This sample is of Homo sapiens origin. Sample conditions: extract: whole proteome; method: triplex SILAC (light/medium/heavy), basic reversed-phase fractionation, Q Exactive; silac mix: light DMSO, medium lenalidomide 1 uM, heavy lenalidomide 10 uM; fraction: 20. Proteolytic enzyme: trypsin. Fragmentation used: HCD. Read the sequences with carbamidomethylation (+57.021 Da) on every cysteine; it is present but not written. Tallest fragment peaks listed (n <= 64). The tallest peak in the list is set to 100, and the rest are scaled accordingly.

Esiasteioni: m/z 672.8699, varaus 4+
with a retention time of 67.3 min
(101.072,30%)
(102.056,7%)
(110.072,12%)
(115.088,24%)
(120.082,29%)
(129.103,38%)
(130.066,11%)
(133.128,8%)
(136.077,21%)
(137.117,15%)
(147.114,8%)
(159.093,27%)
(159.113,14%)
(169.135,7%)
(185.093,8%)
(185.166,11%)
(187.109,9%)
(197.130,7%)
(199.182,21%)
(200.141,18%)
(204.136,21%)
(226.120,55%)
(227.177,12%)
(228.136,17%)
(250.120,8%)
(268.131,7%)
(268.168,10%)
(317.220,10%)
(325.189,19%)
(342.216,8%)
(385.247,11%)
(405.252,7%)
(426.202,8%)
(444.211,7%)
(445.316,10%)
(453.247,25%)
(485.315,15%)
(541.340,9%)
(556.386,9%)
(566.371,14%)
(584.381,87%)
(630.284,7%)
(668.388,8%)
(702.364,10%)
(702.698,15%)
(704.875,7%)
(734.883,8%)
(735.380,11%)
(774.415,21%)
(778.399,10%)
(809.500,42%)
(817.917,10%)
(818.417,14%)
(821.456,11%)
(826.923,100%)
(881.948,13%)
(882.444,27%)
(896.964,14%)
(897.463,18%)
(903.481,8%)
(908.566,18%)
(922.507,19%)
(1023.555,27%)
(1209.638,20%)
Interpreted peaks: 826.923 is y15++, 584.381 is b6+, 226.120 is PQ internal, 809.500 is b8+, 129.103 is y1-H2O+, 101.072 is imm Q, 120.082 is imm F, 882.444 is y16-NH3++, 1023.555 is y9+, 159.093 is imm W, 453.247 is y8-NH3++, 204.136 is y2+, 1209.638 is y10+, 922.507 is y8+, 325.189 is VPQ internal, 908.566 is b9+, 200.141 is b2+, 228.136 is QV internal, 702.698 is y19+++ M+1, 485.315 is b5+, 818.417 is y15-NH3++, 159.113 is y3++, 566.371 is b6-H2O+, 881.948 is y16-H2O++, 385.247 is ATLV internal, 821.456 is y7+, 735.380 is y20+++, 817.917 is y15-H2O++, 445.316 is y4+, 317.220 is y3+, 702.364 is y19+++, 778.399 is y14++, 187.109 is y2-NH3+, 556.386 is a6+, 734.883 is y13++, 147.114 is y1+, 185.093 is PS internal, 169.135 is VP-CO internal, 405.252 is b8++, 444.211 is PSTSA internal, 197.130 is VP internal
Rank 1: AKATLVPQVQPSTSAWTTNFDKIGK (99%)
Explained intensity: 76% | Cleavages seen: 16 of 24 | Protein: Zinc finger protein 830 (ZNF830, Q96NB3) | Protein positions: 116-140 | Organism: Homo sapiens | Measured neutral mass: 2687.450 Da